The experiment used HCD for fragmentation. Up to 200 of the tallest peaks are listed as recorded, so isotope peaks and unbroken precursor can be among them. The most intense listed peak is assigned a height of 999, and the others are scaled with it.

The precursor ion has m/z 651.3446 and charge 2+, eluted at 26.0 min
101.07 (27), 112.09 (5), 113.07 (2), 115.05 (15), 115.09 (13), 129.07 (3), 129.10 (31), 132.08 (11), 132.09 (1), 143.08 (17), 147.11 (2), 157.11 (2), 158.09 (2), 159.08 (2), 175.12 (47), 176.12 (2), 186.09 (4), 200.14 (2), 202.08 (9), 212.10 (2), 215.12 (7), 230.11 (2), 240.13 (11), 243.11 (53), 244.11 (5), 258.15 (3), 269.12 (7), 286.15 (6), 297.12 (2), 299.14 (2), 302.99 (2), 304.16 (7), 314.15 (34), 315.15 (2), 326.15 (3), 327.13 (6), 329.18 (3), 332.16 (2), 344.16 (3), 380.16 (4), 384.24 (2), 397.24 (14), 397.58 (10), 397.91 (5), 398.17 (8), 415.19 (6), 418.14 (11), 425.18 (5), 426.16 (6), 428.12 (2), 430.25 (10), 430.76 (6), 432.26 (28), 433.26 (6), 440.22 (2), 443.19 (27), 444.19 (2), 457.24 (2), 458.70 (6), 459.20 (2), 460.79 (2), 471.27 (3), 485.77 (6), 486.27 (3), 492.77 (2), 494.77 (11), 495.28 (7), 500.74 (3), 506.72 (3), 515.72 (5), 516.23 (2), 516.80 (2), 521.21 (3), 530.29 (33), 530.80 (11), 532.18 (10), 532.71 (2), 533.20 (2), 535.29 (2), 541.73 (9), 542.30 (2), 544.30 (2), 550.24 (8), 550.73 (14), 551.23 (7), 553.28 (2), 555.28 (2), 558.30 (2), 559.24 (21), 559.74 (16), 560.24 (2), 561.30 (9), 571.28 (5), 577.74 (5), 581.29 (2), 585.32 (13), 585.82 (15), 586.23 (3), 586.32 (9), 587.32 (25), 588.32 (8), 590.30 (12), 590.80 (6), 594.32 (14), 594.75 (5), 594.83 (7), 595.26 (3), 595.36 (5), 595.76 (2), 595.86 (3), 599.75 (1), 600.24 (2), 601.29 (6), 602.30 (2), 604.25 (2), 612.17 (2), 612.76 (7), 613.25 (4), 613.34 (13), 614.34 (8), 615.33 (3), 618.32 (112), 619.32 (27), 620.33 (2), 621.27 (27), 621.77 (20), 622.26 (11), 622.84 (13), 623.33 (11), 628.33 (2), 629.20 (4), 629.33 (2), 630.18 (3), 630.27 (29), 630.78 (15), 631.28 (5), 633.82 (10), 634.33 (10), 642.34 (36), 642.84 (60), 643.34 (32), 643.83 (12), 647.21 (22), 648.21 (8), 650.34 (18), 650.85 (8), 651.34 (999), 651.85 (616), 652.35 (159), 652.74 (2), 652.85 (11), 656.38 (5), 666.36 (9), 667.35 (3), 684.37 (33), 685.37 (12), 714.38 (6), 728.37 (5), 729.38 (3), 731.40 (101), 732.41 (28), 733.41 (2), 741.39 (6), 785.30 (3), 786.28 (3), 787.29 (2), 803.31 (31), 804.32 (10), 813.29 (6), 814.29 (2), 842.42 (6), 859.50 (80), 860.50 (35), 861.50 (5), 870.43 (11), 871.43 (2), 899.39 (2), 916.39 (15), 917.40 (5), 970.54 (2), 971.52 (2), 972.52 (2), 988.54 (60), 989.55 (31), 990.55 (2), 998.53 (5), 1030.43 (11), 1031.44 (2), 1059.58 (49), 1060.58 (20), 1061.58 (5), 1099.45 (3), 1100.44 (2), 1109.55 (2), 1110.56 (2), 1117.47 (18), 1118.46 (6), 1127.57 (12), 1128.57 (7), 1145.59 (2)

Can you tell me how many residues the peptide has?
The peptide has 12 residues.

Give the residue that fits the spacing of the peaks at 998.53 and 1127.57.
The distance between the peaks is 129.04, which fits the residue mass of glutamate (E), 129.04.

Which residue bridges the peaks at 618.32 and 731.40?
Between the peaks lies a gap of 113.08, matching leucine or isoleucine (L/I), for which the residue mass is 113.08.

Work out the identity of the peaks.
- 175.12: y1 +R
- 304.16: y2 +E
- 432.26: y3 +K
- 561.30: y4 +E
- 618.32: y5 +G
- 731.40: y6 +L
- 859.50: y7 +K
- 430.25: y7(2+)
- 988.54: y8 +E
- 494.77: y8(2+)
- 1059.58: y9 +A
- 530.29: y9(2+)
- 594.32: y10(2+) +Q
- 622.84: y11(2+) +G
- 115.05: b2 +GG
- 243.11: b3 +Q
- 314.15: b4 +A
- 443.19: b5 +E
- 571.28: b6 +K
- 684.37: b7 +L
- 741.39: b8 +G
- 870.43: b9 +E
- 998.53: b10 +K
- 1127.57: b11 +E
- 157.11: y1-H2O
- 158.09: y1-NH3
- 286.15: y2-H2O
- 601.29: y5-NH3
- 714.38: y6-NH3
- 970.54: y8-H2O
- 971.52: y8-NH3
- 485.77: y8-H2O(2+)
- 585.32: y10-H2O(2+)
- 297.12: b4-NH3
- 425.18: b5-H2O
- 426.16: b5-NH3
- 666.36: b7-H2O
- 1109.55: b11-H2O
- 555.28: b11-H2O(2+)
- 215.12: a3
- 415.19: a5
- 656.38: a7
- 642.34: prec-H2O(2+)
- 642.84: prec-NH3(2+)
- 651.34: prec(2+)
- 186.09: int. GQ
- 240.13: int. EK-H2O
- 258.15: int. EK
- 329.18: int. AEK
- 457.24: int. QAEK
- 101.07: imm(Q)
- 112.09: imm(R-NH3)
- 176.12: y1 13C
- 244.11: b3 13C
- 315.15: b4 13C
- 430.76: y7(2+) 13C
- 433.26: y3 13C
- 444.19: b5 13C
- 486.27: y8-H2O(2+) 13C
- 495.28: y8(2+) 13C
- 530.80: y9(2+) 13C
- 602.30: y5-NH3 13C
- 619.32: y5 13C
- 620.33: y5 13C2
- 623.33: y11(2+) 13C
- 643.34: prec-NH3(2+) 13C
- 643.83: prec-NH3(2+) 13C2
- 651.85: prec(2+) 13C
- 652.35: prec(2+) 13C2
- 652.85: prec(2+) 13C3
- 667.35: b7-H2O 13C
- 685.37: b7 13C
- 732.41: y6 13C
- 733.41: y6 13C2
- 860.50: y7 13C
- 861.50: y7 13C2
- 871.43: b9 13C
- 972.52: y8-NH3 13C
- 989.55: y8 13C
- 990.55: y8 13C2
- 1060.58: y9 13C
- 1061.58: y9 13C2
- 1110.56: b11-H2O 13C
- 1128.57: b11 13C

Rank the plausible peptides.
GGQAEKLGEKER
P(correct): 99%
Could also be: none found

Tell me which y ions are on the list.
y1, y2, y3, y4, y5, y6, y7, y8, y9, y10 and y11.

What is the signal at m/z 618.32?
The m/z 618.32 peak is y5, meaning the last 5 residues (GEKER), charge 1+.